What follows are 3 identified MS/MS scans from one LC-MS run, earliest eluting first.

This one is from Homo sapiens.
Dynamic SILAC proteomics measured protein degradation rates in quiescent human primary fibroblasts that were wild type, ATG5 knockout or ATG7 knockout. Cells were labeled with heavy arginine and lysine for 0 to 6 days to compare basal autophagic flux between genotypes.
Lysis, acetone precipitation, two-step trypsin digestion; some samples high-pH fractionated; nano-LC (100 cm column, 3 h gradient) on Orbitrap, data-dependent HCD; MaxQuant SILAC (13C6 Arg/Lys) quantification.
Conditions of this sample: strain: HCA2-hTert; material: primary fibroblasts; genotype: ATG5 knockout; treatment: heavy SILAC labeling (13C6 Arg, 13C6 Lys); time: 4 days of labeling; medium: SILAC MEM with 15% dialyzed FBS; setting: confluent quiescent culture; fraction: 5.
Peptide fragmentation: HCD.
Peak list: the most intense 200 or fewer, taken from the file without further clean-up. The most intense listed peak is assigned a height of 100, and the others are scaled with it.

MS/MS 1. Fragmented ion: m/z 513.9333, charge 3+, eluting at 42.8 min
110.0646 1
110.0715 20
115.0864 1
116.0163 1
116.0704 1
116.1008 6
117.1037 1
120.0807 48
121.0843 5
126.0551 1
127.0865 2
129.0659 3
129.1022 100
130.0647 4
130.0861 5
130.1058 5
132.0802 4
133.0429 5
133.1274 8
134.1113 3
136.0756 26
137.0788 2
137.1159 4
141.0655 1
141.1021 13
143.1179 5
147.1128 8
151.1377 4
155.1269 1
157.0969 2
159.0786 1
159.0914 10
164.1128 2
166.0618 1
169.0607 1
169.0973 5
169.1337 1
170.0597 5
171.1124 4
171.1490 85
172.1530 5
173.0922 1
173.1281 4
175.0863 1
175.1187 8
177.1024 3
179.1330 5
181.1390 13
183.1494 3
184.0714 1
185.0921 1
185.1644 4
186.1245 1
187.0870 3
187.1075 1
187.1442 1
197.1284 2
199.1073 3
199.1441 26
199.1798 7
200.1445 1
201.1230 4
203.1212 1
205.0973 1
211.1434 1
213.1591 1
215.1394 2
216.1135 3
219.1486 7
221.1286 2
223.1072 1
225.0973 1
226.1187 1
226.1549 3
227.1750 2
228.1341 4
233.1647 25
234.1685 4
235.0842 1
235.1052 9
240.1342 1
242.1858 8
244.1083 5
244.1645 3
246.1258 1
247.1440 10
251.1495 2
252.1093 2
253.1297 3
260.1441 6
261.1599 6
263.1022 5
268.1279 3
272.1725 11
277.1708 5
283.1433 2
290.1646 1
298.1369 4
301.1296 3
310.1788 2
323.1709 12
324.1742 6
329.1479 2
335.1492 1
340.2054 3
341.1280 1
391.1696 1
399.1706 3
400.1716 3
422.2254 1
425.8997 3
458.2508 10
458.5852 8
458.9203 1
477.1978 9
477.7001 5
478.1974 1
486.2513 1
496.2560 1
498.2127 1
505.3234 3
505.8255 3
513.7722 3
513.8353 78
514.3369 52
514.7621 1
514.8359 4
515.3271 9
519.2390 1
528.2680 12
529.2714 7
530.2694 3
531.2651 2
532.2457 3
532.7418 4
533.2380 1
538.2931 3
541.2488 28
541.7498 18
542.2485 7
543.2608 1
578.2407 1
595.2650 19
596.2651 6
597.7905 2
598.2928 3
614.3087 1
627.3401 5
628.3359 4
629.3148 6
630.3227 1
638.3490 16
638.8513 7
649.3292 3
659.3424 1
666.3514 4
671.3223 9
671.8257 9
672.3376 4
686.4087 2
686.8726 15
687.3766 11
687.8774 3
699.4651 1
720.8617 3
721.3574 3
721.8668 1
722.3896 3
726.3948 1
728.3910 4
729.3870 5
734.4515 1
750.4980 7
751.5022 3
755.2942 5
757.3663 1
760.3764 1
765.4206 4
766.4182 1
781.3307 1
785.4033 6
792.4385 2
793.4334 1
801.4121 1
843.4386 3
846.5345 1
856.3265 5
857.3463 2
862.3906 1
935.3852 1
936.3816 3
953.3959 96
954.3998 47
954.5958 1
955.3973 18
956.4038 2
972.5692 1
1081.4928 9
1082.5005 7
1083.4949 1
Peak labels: 175.1187 [y1+ +R], 335.1492 [y2+ +C(cam)], 498.2127 [y3+ +Y], 595.2650 [y4+ +P], 298.1369 [y4++], 755.2942 [y5+ +C(cam)], 953.3959 [y7+ +PT], 477.1978 [y7++], 1081.4928 [y8+ +K], 541.2488 [y8++], 597.7905 [y9++ +I], 671.3223 [y10++ +F], 720.8617 [y11++ +V], 199.1441 [b2+ +VV], 578.2407 [y4-NH3+], 935.3852 [y7-H2O+], 532.2457 [y8-H2O++], 171.1490 [a2+], 171.1124 [int PT-CO], 199.1073 [int PT], 219.1486 [int VF-CO], 226.1549 [int KP], 233.1647 [int FI-CO], 242.1858 [int IK], 247.1440 [int VF], 261.1599 [int FI], 120.0807 [imm(F)], 133.0429 [imm(C(cam))], 136.0756 [imm(Y)], 121.0843 [imm(F) 13C], 137.0788 [imm(Y) 13C], 172.1530 [a2+ 13C], 234.1685 [int FI-CO 13C], 477.7001 [y7++ 13C], 478.1974 [y7++ 13C2], 541.7498 [y8++ 13C], 542.2485 [y8++ 13C2], 596.2651 [y4+ 13C], 671.8257 [y10++ 13C], 721.3574 [y11++ 13C], 954.3998 [y7+ 13C], 955.3973 [y7+ 13C2], 956.4038 [y7+ 13C3], 1082.5005 [y8+ 13C], 1083.4949 [y8+ 13C2]
Match: VVFIKPTC(cam)PYC(cam)R
Estimated confidence: confident

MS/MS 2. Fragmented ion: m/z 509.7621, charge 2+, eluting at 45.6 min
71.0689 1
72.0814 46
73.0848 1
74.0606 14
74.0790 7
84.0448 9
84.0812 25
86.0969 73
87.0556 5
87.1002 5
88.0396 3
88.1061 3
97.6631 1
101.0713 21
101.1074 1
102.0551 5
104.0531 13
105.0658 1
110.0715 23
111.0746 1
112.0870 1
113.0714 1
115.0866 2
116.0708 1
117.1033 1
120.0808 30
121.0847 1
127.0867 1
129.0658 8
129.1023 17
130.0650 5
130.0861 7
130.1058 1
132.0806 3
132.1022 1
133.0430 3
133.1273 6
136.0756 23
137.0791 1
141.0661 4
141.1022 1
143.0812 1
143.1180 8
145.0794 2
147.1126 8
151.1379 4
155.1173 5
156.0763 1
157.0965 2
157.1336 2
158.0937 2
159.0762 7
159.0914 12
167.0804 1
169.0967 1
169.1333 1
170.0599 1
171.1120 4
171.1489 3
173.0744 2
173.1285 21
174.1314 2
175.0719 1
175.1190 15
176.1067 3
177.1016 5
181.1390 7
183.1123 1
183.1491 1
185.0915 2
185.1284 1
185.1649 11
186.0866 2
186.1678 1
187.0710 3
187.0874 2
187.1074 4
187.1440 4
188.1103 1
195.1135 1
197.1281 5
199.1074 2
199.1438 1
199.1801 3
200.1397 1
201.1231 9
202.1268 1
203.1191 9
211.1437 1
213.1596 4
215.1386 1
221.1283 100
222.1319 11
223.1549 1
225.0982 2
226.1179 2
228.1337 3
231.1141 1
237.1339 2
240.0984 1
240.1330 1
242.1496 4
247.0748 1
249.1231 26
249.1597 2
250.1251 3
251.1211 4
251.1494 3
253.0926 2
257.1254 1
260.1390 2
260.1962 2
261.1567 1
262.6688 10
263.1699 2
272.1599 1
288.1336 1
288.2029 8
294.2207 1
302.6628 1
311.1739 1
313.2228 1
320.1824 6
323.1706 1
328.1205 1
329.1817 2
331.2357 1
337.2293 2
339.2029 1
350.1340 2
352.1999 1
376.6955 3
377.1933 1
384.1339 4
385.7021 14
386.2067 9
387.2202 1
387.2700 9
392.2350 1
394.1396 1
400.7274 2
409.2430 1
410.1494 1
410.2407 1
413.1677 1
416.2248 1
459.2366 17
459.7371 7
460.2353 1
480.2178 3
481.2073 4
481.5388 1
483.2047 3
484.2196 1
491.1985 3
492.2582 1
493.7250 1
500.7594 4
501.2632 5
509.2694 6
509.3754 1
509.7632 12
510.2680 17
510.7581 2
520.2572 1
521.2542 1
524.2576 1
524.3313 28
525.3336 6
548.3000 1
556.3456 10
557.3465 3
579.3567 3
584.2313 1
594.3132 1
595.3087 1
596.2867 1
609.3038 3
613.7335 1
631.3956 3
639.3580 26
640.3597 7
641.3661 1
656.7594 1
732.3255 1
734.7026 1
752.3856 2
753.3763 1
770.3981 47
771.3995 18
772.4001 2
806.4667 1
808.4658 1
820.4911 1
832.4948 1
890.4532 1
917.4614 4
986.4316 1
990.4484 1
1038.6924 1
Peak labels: 175.1190 [y1+ +R], 288.2029 [y2+ +L], 387.2700 [y3+ +V], 524.3313 [y4+ +H], 262.6688 [y4++], 639.3580 [y5+ +D], 320.1824 [y5++], 770.3981 [y6+ +M], 385.7021 [y6++], 917.4614 [y7+ +F], 459.2366 [y7++], 249.1231 [b2+ +TF], 158.0937 [y1-NH3+], 311.1739 [y5-H2O++], 752.3856 [y6-H2O+], 753.3763 [y6-NH3+], 376.6955 [y6-H2O++], 231.1141 [b2-H2O+], 74.0606 [a1+], 221.1283 [a2+], 500.7594 [precursor-H2O++], 509.7632 [precursor++], 185.1649 [int VL-CO], 213.1596 [int VL], 225.0982 [int DH-CO], 237.1339 [int HV], 247.0748 [int MD], 253.0926 [int DH], 384.1339 [int MDH], 483.2047 [int MDHV], 72.0814 [imm(V)], 86.0969 [imm(L/I)], 88.0396 [imm(D)], 104.0531 [imm(M)], 110.0715 [imm(H)], 112.0870 [imm(R-NH3)], 120.0808 [imm(F)], 73.0848 [imm(V) 13C], 87.1002 [imm(L/I) 13C], 111.0746 [imm(H) 13C], 121.0847 [imm(F) 13C], 186.1678 [int VL-CO 13C], 222.1319 [a2+ 13C], 250.1251 [b2+ 13C], 263.1699 [y4++ 13C], 377.1933 [y6-H2O++ 13C], 386.2067 [y6++ 13C], 459.7371 [y7++ 13C], 460.2353 [y7++ 13C2], 525.3336 [y4+ 13C], 640.3597 [y5+ 13C], 641.3661 [y5+ 13C2], 771.3995 [y6+ 13C], 772.4001 [y6+ 13C2]
Match: TFMDHVLR
Estimated confidence: confident

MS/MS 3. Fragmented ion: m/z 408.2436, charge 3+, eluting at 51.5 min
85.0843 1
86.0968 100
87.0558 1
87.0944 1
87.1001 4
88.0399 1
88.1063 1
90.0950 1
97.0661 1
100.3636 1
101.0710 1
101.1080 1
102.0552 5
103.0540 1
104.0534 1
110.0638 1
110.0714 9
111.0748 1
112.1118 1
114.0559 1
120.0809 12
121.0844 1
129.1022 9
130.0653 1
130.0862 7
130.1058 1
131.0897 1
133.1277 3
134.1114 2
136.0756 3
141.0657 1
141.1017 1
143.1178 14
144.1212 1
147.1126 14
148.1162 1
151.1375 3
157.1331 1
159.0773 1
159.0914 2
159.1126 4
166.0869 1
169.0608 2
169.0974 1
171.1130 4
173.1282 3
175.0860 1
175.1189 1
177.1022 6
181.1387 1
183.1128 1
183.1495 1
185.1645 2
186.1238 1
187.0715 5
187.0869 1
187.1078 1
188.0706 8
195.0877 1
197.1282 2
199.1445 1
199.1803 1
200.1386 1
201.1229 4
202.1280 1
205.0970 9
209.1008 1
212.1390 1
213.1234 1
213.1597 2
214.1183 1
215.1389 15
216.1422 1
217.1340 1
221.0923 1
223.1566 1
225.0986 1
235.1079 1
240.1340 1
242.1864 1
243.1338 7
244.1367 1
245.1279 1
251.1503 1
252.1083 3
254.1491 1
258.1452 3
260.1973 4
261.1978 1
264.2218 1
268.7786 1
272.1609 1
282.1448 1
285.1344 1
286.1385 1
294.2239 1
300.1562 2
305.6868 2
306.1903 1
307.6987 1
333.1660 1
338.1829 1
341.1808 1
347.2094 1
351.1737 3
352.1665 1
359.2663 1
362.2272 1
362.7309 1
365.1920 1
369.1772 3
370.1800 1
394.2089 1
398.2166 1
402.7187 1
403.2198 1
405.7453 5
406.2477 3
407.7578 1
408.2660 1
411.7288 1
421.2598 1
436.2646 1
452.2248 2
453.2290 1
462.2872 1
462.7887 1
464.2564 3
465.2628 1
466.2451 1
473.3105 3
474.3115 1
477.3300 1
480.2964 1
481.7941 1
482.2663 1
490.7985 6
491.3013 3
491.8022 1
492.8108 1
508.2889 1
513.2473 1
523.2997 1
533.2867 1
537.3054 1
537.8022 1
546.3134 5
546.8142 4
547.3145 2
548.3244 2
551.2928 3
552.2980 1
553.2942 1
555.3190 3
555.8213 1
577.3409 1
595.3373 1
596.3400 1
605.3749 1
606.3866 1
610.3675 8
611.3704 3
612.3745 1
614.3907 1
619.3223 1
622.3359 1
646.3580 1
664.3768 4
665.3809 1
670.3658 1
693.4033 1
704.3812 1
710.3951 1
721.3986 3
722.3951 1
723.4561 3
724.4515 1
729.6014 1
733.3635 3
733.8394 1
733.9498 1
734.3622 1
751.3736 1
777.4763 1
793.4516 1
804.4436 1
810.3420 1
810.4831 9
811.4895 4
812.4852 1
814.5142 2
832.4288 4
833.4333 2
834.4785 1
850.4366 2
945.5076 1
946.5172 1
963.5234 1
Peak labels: 147.1126 [y1+ +K], 260.1973 [y2+ +L], 359.2663 [y3+ +V], 473.3105 [y4+ +N], 610.3675 [y5+ +H], 305.6868 [y5++], 723.4561 [y6+ +L], 362.2272 [y6++], 810.4831 [y7+ +S], 405.7453 [y7++], 462.2872 [y8++ +L], 490.7985 [y9++ +G], 555.3190 [y10++ +E], 243.1338 [b2+ +IE], 300.1562 [b3+ +G], 963.5234 [b9+], 482.2663 [b9++], 129.1022 [y1-H2O+], 130.0862 [y1-NH3+], 242.1864 [y2-H2O+], 793.4516 [y7-NH3+], 481.7941 [y9-H2O++], 546.3134 [y10-H2O++], 282.1448 [b3-H2O+], 945.5076 [b9-H2O+], 215.1389 [a2+], 272.1609 [a3+], 143.1178 [int GL-CO], 159.0773 [int EG-CO], 169.0608 [int EG-H2O], 171.1130 [int GL], 173.1282 [int LS-CO], 183.1128 [int LS-H2O], 185.1645 [int VL-CO], 186.1238 [int NV-CO], 187.0715 [int EG], 201.1229 [int LS], 213.1597 [int VL], 214.1183 [int NV], 223.1566 [int LH-CO], 240.1340 [int GLS-H2O], 251.1503 [int LH], 252.1083 [int HN], 258.1452 [int GLS], 338.1829 [int SLH], 365.1920 [int LHN], 452.2248 [int SLHN], 86.0968 [imm(L/I)], 87.0558 [imm(N)], 101.1080 [imm(K)], 102.0552 [imm(E)], 110.0714 [imm(H)], 87.1001 [imm(L/I) 13C], 111.0748 [imm(H) 13C], 130.1058 [y1-H2O+ 13C], 131.0897 [y1-NH3+ 13C], 144.1212 [int GL-CO 13C], 148.1162 [y1+ 13C], 202.1280 [int LS 13C], 216.1422 [a2+ 13C], 244.1367 [b2+ 13C], 261.1978 [y2+ 13C], 306.1903 [y5++ 13C], 362.7309 [y6++ 13C], 406.2477 [y7++ 13C], 453.2290 [int SLHN 13C], 462.7887 [y8++ 13C], 474.3115 [y4+ 13C], 491.3013 [y9++ 13C], 491.8022 [y9++ 13C2], 546.8142 [y10-H2O++ 13C], 547.3145 [y10-H2O++ 13C2], 555.8213 [y10++ 13C], 611.3704 [y5+ 13C], 612.3745 [y5+ 13C2], 811.4895 [y7+ 13C], 946.5172 [b9-H2O+ 13C]
Match: IEGLSLHNVLK
Estimated confidence: confident